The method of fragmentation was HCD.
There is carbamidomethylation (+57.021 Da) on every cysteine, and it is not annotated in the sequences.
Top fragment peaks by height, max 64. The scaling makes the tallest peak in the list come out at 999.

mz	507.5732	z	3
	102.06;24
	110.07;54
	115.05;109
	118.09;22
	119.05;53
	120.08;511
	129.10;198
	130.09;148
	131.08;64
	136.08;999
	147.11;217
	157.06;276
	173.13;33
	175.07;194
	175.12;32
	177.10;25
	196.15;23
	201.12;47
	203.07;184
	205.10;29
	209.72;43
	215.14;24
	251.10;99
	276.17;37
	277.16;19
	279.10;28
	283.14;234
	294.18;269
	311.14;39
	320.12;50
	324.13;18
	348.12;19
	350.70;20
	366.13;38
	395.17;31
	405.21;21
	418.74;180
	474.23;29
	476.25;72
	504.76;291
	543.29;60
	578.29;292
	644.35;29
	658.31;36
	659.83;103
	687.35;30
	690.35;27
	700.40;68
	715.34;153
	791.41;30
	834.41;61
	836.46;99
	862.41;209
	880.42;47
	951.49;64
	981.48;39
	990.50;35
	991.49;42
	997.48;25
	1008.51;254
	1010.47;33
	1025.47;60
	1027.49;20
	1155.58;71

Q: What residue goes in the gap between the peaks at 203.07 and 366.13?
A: For a gap of 163.06, the match is tyrosine (Y), with residue mass 163.06.

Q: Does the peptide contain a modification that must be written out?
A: Yes, it bears deamidation on N6.

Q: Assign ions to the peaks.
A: y1 +K (147.11), y2 +F (294.18), y7 (836.46), y7++ (418.74), y8 +N(+0.98) (951.49), y8++ (476.25), y9 +G (1008.51), y9++ (504.76), y10 +F (1155.58), y10++ (578.29), y11++ +Y (659.83), b2 +SD (203.07), b3 +Y (366.13), y1-H2O (129.10), y1-NH3 (130.09), y2-H2O (276.17), y2-NH3 (277.16), y3-H2O (405.21), y9-H2O (990.50), y9-NH3 (991.49), b3-H2O (348.12), a2 (175.07), int VT-CO (173.13), int FG-CO (177.10), int VT (201.12), int FG (205.10), int DY-CO (251.10), int DY (279.10), int YF-CO (283.14), int YF (311.14), int FGN(+0.98) (320.12), E immonium (102.06), F immonium (120.08), Y immonium (136.08)

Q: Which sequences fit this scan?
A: SDYFGN(+0.98)GRVTEFK
Confidence: 99%

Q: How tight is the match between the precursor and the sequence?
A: The calculated value is m/z 507.5721, and the resulting error is +2.3 ppm.

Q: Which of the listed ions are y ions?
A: y1, y2, y7, y8, y9, y10 and y11.